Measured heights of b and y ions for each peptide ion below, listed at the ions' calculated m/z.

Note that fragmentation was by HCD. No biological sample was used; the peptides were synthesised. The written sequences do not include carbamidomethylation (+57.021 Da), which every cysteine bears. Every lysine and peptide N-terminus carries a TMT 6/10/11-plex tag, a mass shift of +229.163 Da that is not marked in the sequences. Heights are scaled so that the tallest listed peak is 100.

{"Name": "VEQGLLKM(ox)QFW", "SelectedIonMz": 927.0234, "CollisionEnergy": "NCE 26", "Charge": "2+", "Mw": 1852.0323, "x": [824.978,751.444,329.239,458.281,613.897,586.340,869.529,756.445,984.517,1524.808,687.415,1267.707,1097.602,1395.766,643.361,1226.787,352.166,1373.823,627.260], "abundance": [100,44,29,28,27,24,24,23,21,18,17,16,13,13,11,11,4,4,3], "assignment": ["b10²⁺","b9²⁺","b1","b2","b7²⁺","b3","b6","b5","y5","y10","b8²⁺","y8","y6","y9","b4","b7","y2","b8","y4"]}

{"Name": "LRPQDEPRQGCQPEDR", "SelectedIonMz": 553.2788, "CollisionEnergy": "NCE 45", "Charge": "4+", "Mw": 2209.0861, "x": [175.119,420.250,516.241,290.146,484.772,621.786,861.352,343.254,250.181,419.188,989.411,596.408,856.376,533.298,362.737,522.938,565.625,611.349,686.307,258.624,968.536,644.300,804.331,298.708,469.595,499.355,743.821,783.904,407.902,623.287,640.990,679.332,703.889], "abundance": [100,72,59,55,40,39,15,13,11,10,10,9,9,8,7,7,7,7,7,6,6,5,5,4,4,4,4,4,3,2,2,2,2], "assignment": ["y1","b5²⁺","y4","y2","b6²⁺","y10²⁺","y7","b1","b2²⁺","y3","y8","b3","y14²⁺","b7²⁺","b4²⁺","b11³⁺","b12³⁺","b8²⁺","y11²⁺","y4²⁺","b6","y5","y6","b3²⁺","b10³⁺","b2","y12²⁺","b11²⁺","b8³⁺","y15³⁺","b14³⁺","b15³⁺","b10²⁺"]}

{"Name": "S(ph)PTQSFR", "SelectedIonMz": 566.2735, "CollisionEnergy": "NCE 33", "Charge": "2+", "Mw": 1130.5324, "x": [735.378,397.169,175.119,409.219,537.278,322.187,723.328,638.326,810.360,957.428,595.269], "abundance": [100,93,37,19,12,9,5,3,2,2,1], "assignment": ["y6","b1","y1","y3","y4","y2","b4","y5","b5","b6","b3"]}

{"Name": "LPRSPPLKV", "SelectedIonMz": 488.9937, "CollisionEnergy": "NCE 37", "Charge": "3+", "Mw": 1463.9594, "x": [298.708,343.254,685.481,391.771,342.224,475.344,782.534,561.863,588.428,869.566,439.276,495.819,390.750,990.630,118.086,440.307,435.287,513.337], "abundance": [100,66,53,42,40,37,37,31,21,9,6,5,3,3,2,2,1,1], "assignment": ["b3²⁺","b1","y4","y5²⁺","b4²⁺","y2","y5","y8²⁺","y3","y6","b6²⁺","b7²⁺","b5²⁺","b7","y1","b2","y6²⁺","y7²⁺"]}

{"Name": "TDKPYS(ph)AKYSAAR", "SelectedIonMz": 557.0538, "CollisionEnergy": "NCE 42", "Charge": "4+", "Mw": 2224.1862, "x": [175.119,446.245,402.255,532.313,498.295,404.225,331.218,317.193,462.777,246.156,450.781,553.642,890.482], "abundance": [100,87,51,39,27,12,11,8,8,7,4,3,3], "assignment": ["y1","b2","b3²⁺","b5²⁺","y7²⁺","y4","b1","y3","y6²⁺","y2","b4²⁺","b8³⁺","y11²⁺"]}

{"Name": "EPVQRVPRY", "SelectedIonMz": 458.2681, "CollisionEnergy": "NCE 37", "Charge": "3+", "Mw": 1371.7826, "x": [359.213,456.266,507.796,555.334,420.250,435.235,182.081,534.303,459.269,469.785,518.311,683.393,596.362,338.182,409.735,218.121,345.706,818.463], "abundance": [100,53,43,42,36,30,24,21,9,8,8,8,3,2,2,1,1,1], "assignment": ["b1","b2","y8²⁺","b3","b5²⁺","y3","y1","y4","y7²⁺","b6²⁺","b7²⁺","b4","b8²⁺","y2","y6²⁺","y3²⁺","y5²⁺","y6"]}

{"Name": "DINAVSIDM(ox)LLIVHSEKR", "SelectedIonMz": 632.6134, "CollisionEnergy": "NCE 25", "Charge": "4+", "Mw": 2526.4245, "x": [793.450,893.508,643.361,605.877,742.430,549.335,596.008,662.419,735.937,829.462,849.992,529.303,566.997,572.324,492.793,443.259,490.960,942.546,885.510,943.043,1057.573], "abundance": [100,100,81,67,48,38,33,33,33,33,29,24,19,19,14,10,10,10,5,5,5], "assignment": ["y11²⁺","y13²⁺","b4","y8²⁺","b5","y7²⁺","y13³⁺","y9²⁺","y10²⁺","b6","y12²⁺","y11³⁺","y12³⁺","b3","y6²⁺","y5²⁺","y10³⁺","b7","y5","y14²⁺","b8"]}

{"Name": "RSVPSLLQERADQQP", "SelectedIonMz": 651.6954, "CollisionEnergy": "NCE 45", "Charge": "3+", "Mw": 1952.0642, "x": [116.071,791.449,378.732,756.457,435.274,237.155,869.541,491.816,555.845,335.216,386.271,572.372,286.690,473.303,620.367,714.353,855.478,982.625,193.639,733.936,971.454,698.417], "abundance": [100,65,47,34,32,24,24,21,20,17,15,15,12,12,12,11,11,10,9,8,8,7], "assignment": ["y1","b12²⁺","b5²⁺","b5","b6²⁺","b2²⁺","b6","b7²⁺","b8²⁺","b4²⁺","b1","b3","b3²⁺","b2","b9²⁺","y6","b13²⁺","b7","b1²⁺","b11²⁺","y8","b10²⁺"]}

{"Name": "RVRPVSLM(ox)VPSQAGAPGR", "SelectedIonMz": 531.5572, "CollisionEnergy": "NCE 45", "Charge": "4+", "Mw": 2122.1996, "x": [457.252,519.343,528.289,592.860,329.193,175.119,462.801,395.576,743.379,656.347,346.564,840.432,165.100,400.230,308.870,232.140,642.395,386.271,419.285,321.224,1037.678,485.340,641.441,734.437,924.594,369.750,428.599,690.921], "abundance": [100,98,87,78,71,48,47,32,29,21,18,17,16,16,15,11,9,8,7,6,5,3,3,3,3,1,1,1], "assignment": ["y5","b7²⁺","y6","b8²⁺","y3","y1","b6²⁺","b8³⁺","y8","y7","b7³⁺","y9","y3²⁺","y4","b6³⁺","y2","b9²⁺","b1","b5²⁺","b3²⁺","b7","b2","b3","b11²⁺","b6","b4²⁺","b9³⁺","b10²⁺"]}

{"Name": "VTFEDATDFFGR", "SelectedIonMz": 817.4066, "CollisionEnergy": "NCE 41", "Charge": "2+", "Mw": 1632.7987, "x": [526.277,329.239,813.389,821.424,175.119,430.286,1108.536,706.397,577.355,232.140,379.209,892.461,1305.575,928.416,641.304,1204.527,407.198,1057.458,742.352,993.509,1255.604], "abundance": [100,47,47,45,37,30,26,18,16,11,11,11,10,9,7,6,4,4,3,3,3], "assignment": ["y4","b1","y7","b5","y1","b2","b8","b4","b3","y2","y3","b6","y11","y8","y5","y10","y7²⁺","y9","y6","b7","b9"]}

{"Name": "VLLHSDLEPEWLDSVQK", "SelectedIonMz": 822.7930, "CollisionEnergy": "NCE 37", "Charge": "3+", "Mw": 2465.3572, "x": [447.766,555.407,504.334,442.323,805.462,690.435,376.276,894.525,568.829,346.736,1136.651,329.239,918.546,692.466,603.403,390.252,1007.609,1104.625,617.356,1330.720,681.877,779.498,1233.668,1362.747], "abundance": [100,70,42,41,34,32,31,30,23,22,21,18,18,16,13,12,11,8,7,7,5,5,2,2], "assignment": ["b6²⁺","b3","y2","b2","y5","y4","y1","b6","b8²⁺","b4²⁺","b8","b1","y6","b4","y3","b5²⁺","b7","y7","b9²⁺","y9","b10²⁺","b5","y8","b10"]}

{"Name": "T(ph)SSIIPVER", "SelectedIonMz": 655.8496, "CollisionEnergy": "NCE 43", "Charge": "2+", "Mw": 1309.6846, "x": [175.119,500.283,900.515,613.367,813.483,304.162,411.184,726.451,698.332,811.416,585.248,403.230,498.216], "abundance": [100,51,17,16,9,8,7,7,6,6,3,2,2], "assignment": ["y1","y4","y8","y5","y7","y2","b1","y6","b4","b5","b3","y3","b2"]}

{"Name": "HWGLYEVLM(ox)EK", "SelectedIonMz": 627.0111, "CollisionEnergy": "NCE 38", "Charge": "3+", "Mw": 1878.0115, "x": [508.264,505.318,376.276,723.414,362.211,610.330,305.669,652.354,443.742,367.229,1015.520,886.477,765.438,553.308,557.798,326.681,1114.588,383.223,864.506,277.158,1227.672], "abundance": [100,78,68,68,59,51,47,42,40,38,33,22,19,15,12,11,8,5,5,3,1], "assignment": ["b6²⁺","y2","y1","b4","b4²⁺","b3","b3²⁺","y3","b5²⁺","b1","b6","b5","y4","b2","b7²⁺","y3²⁺","b7","y4²⁺","y5","b2²⁺","b8"]}

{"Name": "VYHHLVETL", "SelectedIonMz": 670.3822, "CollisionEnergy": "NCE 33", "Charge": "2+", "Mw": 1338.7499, "x": [383.714,440.256,629.361,489.790,554.311,766.420,604.835,233.150,492.302,879.504,329.239,132.102,711.404,362.192,978.572], "abundance": [100,70,41,38,35,10,7,6,6,4,3,2,2,1,1], "assignment": ["b4²⁺","b5²⁺","b3","b6²⁺","b7²⁺","b4","b8²⁺","y2","b2","b5","b1","y1","y6","y3","b6"]}